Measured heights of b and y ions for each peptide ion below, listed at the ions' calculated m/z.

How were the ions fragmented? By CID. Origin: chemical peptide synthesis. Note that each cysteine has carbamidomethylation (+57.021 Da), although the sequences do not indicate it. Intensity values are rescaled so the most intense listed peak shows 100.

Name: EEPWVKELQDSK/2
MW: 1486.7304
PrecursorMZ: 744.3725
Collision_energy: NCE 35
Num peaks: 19
234.145 6 y2
349.172 2 y3
477.230 2 y4
542.225 1 b4
566.803 2 y9++
590.314 5 y5
615.330 100 y10++
641.293 3 b5
671.320 9 b11++
679.851 8 y11++
719.357 9 y6
847.452 17 y7
898.430 1 b7
946.520 10 y8
1011.515 1 b8
1132.600 2 y9
1229.652 5 y10
1254.600 9 b10
1341.632 1 b11

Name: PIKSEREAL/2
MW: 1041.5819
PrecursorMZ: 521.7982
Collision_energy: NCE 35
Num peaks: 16
211.144 22 b2
339.239 10 b3
416.730 85 y7++
420.732 11 b7++
426.271 6 b4
456.251 61 b8++
473.272 21 y8++
488.283 10 y4
555.314 3 b5
617.325 13 y5
704.357 100 y6
711.415 2 b6
832.452 96 y7
840.457 2 b7
911.495 2 b8
945.536 6 y8

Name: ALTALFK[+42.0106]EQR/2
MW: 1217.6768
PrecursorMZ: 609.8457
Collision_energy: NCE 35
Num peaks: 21
175.119 2 y1
185.128 2 b2
286.176 11 b3
303.178 15 y2
357.213 14 b4
375.201 2 y5++
432.220 47 y3
458.761 2 b8++
467.261 3 y7++
470.297 34 b5
517.785 60 y8++
574.327 10 y9++
602.326 46 y4
617.366 6 b6
749.394 100 y5
787.471 23 b7
862.478 30 y6
916.514 12 b8
933.515 15 y7
1034.563 10 y8
1044.572 13 b9

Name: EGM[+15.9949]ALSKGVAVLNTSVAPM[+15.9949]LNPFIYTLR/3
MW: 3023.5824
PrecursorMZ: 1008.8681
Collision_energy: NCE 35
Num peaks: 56
389.251 5 y3
455.263 2 y7++
480.745 1 b10++
518.228 4 b5
552.314 18 y4
568.827 2 y9++
586.821 3 b12++
605.260 2 b6
642.344 2 y10++
643.842 4 b13++
665.398 5 y5
690.871 77 y11++
694.366 9 b14++
726.389 34 y12++
733.355 2 b7
737.882 11 b15++
775.924 3 y13++
787.416 7 b16++
790.376 3 b8
812.466 2 y6
819.440 2 y14++
822.935 25 b17++
869.963 5 y15++
871.461 4 b18++
889.445 9 b9
909.519 43 y7
926.985 4 y16++
944.979 8 b19++
960.482 6 b10
983.527 12 y17++
1023.562 21 y8
1033.061 1 y18++
1058.542 12 b21++
1059.550 24 b11
1068.580 2 y19++
1136.646 12 y9
1146.625 3 y21++
1172.634 7 b12
1180.603 3 b23++
1237.145 15 b24++
1254.188 3 y23++
1283.682 4 y10
1286.677 4 b13
1310.730 3 y24++
1318.677 7 b25++
1346.249 2 y25++
1369.201 2 b26++
1380.734 100 y11
1387.725 3 b14
1425.743 3 b27++
1451.771 33 y12
1474.757 2 b15
1550.840 5 y13
1573.825 13 b16
1637.872 2 y14
1644.863 21 b17

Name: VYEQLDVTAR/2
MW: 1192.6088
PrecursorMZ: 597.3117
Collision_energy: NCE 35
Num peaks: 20
175.119 2 y1
246.156 9 y2
263.139 28 b2
347.204 42 y3
392.182 14 b3
401.725 1 y7++
446.272 23 y4
466.246 15 y8++
520.240 15 b4
547.777 26 y9++
561.299 74 y5
633.324 29 b5
674.383 49 y6
748.351 13 b6
802.442 57 y7
847.420 20 b7
931.484 100 y8
948.467 6 b8
1019.504 3 b9
1094.548 4 y9

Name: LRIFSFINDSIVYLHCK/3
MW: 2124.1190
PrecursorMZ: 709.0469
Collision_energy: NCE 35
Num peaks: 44
265.676 1 b4++
270.192 6 b2
279.147 4 y4++
307.143 15 y2
360.679 7 y5++
382.726 2 b6++
383.277 2 b3
410.213 16 y6++
439.268 7 b7++
444.202 27 y3
466.755 7 y7++
496.290 11 b8++
510.271 9 y8++
530.345 13 b4
557.286 24 y4
567.784 27 y9++
617.377 32 b5
624.806 18 y10++
653.861 40 b11++
681.348 85 y11++
703.396 38 b12++
720.350 42 y5
754.882 4 y12++
764.445 32 b6
784.927 12 b13++
798.398 16 y13++
819.418 100 y6
841.469 15 b14++
871.932 21 y14++
877.529 32 b7
909.999 22 b15++
928.474 9 y15++
932.502 34 y7
990.014 45 b16++
991.572 13 b8
1006.525 12 y16++
1019.534 18 y8
1106.599 19 b9
1134.561 14 y9
1193.631 13 b10
1248.604 8 y10
1306.715 7 b11
1405.784 8 b12
1681.931 2 b14

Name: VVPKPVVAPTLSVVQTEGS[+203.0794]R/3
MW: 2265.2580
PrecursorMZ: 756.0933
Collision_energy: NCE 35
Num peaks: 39
376.675 2 y5++
395.763 1 b8++
424.292 2 b4
444.289 1 b9++
490.238 2 y7++
494.813 3 b10++
521.345 5 b5
522.252 1 y3
539.772 2 y8++
551.355 6 b11++
594.871 8 b12++
620.413 5 b6
639.830 1 y10++
644.405 12 b13++
690.354 100 y11++
693.940 25 b14++
719.481 10 b7
738.881 62 y12++
774.399 6 y13++
790.519 22 b8
808.493 18 b16++
823.933 2 y14++
873.468 30 y15++
887.571 2 b9
901.525 14 b18++
979.469 2 y7
986.042 4 y17++
988.619 4 b10
1034.568 68 y18++
1046.580 3 b19++
1084.102 2 y19++
1101.703 7 b11
1165.570 2 y9
1188.735 5 b12
1287.803 6 b13
1386.872 4 b14
1514.930 2 b15
1615.978 1 b16
1745.928 2 y15

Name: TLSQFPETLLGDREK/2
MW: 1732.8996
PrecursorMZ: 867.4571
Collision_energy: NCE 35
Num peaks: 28
430.230 2 b4
432.257 9 y3
466.264 1 y8++
547.283 2 y4
577.298 8 b5
579.312 6 y10++
604.305 14 y5
652.846 9 y11++
716.875 4 y12++
717.389 13 y6
729.883 2 b13++
760.391 35 y13++
794.404 8 b14++
803.393 14 b7
816.933 5 y14++
830.473 9 y7
904.441 2 b8
931.521 13 y8
1017.525 4 b9
1060.563 5 y9
1130.609 2 b10
1157.616 100 y10
1302.658 4 b12
1304.684 19 y11
1432.743 2 y12
1458.759 2 b13
1519.775 4 y13
1587.801 3 b14

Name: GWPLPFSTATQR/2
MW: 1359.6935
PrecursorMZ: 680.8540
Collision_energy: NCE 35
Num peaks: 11
244.108 5 b2
341.161 7 b3
454.245 27 b4
475.262 1 y4
559.304 100 y10++
576.310 1 y5
663.342 3 y6
810.410 1 y7
907.463 63 y8
1020.547 3 y9
1117.600 12 y10

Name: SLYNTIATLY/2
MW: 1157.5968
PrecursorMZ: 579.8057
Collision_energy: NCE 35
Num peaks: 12
182.081 32 y1
295.165 26 y2
396.213 21 y3
467.250 100 y4
478.230 11 b4
681.382 6 y6
692.361 87 b6
763.398 30 b7
795.425 6 y7
864.446 26 b8
958.488 9 y8
977.530 60 b9

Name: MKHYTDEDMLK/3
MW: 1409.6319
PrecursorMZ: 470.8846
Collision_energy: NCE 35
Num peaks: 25
147.113 13 y1
199.104 4 b3++
260.143 17 b2
280.636 4 b4++
318.157 4 y5++
331.160 13 b5++
388.673 49 b6++
391.237 43 y3
397.202 15 b3
426.194 11 y7++
453.195 40 b7++
506.264 19 y4
507.726 13 y8++
510.708 57 b8++
560.265 11 b4
576.255 100 y9++
632.770 51 b10++
635.307 53 y5
640.303 81 y10++
661.313 6 b5
750.334 45 y6
776.340 4 b6
851.382 17 y7
1014.445 4 y8
1151.504 6 y9